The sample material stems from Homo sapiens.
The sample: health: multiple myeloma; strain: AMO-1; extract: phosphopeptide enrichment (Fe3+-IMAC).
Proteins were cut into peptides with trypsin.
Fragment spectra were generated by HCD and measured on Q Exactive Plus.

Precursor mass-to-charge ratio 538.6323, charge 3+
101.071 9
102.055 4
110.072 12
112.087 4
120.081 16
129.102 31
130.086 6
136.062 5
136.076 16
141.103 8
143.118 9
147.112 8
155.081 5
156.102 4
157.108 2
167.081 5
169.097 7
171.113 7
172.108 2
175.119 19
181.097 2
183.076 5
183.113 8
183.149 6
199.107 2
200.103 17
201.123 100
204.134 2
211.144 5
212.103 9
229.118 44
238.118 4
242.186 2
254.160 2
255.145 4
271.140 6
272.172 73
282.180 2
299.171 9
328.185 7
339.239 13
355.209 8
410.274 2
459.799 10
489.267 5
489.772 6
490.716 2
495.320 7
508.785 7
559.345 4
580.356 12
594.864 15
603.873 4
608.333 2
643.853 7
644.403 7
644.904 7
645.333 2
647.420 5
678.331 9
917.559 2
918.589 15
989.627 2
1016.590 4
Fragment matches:
201.123  a2
272.172  y2
229.118  b2
175.119  y1
200.103  int AQ
918.589  y8-H3PO4
594.864  y11-H3PO4++
339.239  int PLK
580.356  y5-H3PO4
459.799  y8-H3PO4++
299.171  int VAQ
678.331  y5
101.071  Q immonium
143.118  int VA-CO
141.103  int AP-CO
355.209  y3-H3PO4
644.904  y12-H3PO4++ isotope
328.185  b3
169.097  int AP
644.403  y12-H3PO4++
495.320  y9-H3PO4++
508.785  y8++
643.853  y11++
171.113  int VA
271.140  int AQA
183.149  int PL-CO
211.144  int PL
559.345  y10-H3PO4++
255.145  y2-NH3
112.087  R-NH3 immonium
157.108  y1-H2O
410.274  int APLK
989.627  y9-H3PO4
254.160  y2-H2O
242.186  int LK
172.108  int AQ-CO
282.180  int APL
608.333  y10++
Shortlist:
  DLVAQAPLKPKT(ph)PR - 99%
Modifications: phosphorylation on T12
Molecular formula: C69H121N20O22P
Calculated mass: 1612.8702 Da
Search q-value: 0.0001
Measured neutral mass: 1612.875 Da